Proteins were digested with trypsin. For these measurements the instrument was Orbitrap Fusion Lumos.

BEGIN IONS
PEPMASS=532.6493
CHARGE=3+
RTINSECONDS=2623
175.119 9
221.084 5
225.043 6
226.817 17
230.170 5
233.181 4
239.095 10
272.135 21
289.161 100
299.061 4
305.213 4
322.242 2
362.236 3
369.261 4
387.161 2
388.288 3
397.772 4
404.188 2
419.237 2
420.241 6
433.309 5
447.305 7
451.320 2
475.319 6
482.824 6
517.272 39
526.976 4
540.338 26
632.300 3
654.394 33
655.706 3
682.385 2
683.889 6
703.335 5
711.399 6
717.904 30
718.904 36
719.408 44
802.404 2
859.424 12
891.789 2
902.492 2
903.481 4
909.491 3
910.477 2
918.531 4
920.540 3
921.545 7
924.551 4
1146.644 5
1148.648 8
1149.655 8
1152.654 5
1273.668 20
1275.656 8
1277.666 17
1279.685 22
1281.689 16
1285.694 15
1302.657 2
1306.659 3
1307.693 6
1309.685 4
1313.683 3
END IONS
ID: [TMTpro]-K[TMTpro]GVADLDNR
Match confidence: 0.99
Not ruled out: none
Mods: a TMTpro tag on the N-terminus and a TMTpro tag on K1; Matched intensity: 43%; Bonds covered: 8 of 8; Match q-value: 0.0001; Precursor neutral mass: 1594.926 Da
Fragment assignments:
| m/z | ion |
|---|---|
| 289.161 | y2+ |
| 517.272 | y4+ |
| 654.394 | b7++ |
| 540.338 | b5++ |
| 272.135 | y2-NH3+ |
| 859.424 | y8+ |
| 175.119 | y1+ |
| 447.305 | b3++ |
| 482.824 | b4++ |
| 703.335 | y6+ |
| 305.213 | cleaved tag |
| 369.261 | b1++ |
| 526.976 | p-NH3+++ |
| 397.772 | b2++ |
| 632.300 | y5+ |
| 387.161 | y3-NH3+ |
| 802.404 | y7+ |
| 404.188 | y3+ |